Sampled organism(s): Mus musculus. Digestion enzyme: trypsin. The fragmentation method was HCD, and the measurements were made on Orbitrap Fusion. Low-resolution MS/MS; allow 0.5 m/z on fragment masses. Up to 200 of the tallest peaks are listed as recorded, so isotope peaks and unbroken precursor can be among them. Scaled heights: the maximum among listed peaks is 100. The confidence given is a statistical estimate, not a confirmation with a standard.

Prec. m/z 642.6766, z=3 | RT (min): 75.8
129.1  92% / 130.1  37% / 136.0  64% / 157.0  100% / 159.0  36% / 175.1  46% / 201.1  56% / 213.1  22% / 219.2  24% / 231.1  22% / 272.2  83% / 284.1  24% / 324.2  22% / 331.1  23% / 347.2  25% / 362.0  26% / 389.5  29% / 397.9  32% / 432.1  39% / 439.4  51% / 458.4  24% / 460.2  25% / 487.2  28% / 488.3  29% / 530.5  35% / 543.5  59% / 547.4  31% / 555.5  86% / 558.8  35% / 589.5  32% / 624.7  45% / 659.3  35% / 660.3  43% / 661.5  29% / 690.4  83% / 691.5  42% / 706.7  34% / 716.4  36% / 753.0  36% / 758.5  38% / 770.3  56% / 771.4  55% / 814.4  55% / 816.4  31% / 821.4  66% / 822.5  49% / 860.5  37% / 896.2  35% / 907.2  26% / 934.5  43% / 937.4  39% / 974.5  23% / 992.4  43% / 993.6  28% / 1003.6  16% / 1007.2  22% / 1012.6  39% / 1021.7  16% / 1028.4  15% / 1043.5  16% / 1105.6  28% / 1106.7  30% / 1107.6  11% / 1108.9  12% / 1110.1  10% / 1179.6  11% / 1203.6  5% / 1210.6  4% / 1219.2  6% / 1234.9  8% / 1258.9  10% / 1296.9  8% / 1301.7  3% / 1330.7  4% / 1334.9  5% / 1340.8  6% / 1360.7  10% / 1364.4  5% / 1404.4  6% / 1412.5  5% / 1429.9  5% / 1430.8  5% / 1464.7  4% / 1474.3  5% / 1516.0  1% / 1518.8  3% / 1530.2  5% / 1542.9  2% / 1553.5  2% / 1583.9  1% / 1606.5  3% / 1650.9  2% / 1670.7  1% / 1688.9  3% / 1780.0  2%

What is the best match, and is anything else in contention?
IWRTSNFSLMTELSIK (99%)

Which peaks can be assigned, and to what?
mz,ion
129.1,y1-18
690.4,y6
272.2,a2
821.4,y7
814.4,y14^2+
934.5,y8
992.4,b8
660.3,b11-18^2+
691.5,y6 M+1
758.5,b6
159.0,imm. W
589.5,y5
1105.6,b9
993.6,b8 M+1
907.2,y15^2+
347.2,y3
460.2,y4
974.5,b8-18
231.1,y4^2+
1021.7,y9
1780.0,b15

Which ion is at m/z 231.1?
The peak at m/z 231.1 comes from y4^2+, that is, the last 4 residues (LSIK), charge 2+.

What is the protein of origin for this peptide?
Target of rapamycin complex subunit LST8 (Mlst8, Q9DCJ1), residues 246 to 261.